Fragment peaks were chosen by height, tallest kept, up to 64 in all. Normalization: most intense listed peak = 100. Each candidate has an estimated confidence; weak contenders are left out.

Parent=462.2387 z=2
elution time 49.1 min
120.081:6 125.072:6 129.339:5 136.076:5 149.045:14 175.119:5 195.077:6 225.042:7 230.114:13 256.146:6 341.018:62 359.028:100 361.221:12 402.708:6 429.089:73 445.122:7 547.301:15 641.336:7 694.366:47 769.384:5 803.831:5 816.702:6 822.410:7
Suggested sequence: TQFWSVR
ID confidence: firm
From protein: Endo-1,4-beta-xylanase A (xlnA, Q9HFA4)
Species: Aspergillus oryzae
Neutral mass: 922.463 Da
Peptide ends: one end was not made by the enzyme
Ion assignments: 175.12: y1; 361.22: y3; 547.30: y4; 694.37: y5; 822.41: y6; 230.11: b2; 402.71: y6-H2O^2; 120.08: immonium F

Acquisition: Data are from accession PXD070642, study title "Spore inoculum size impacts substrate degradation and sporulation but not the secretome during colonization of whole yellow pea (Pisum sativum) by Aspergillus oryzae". The study covers Lathyrus oleraceus and Aspergillus oryzae RIB40. The protease used was trypsin. The instrument in this experiment was Orbitrap Exploris 480.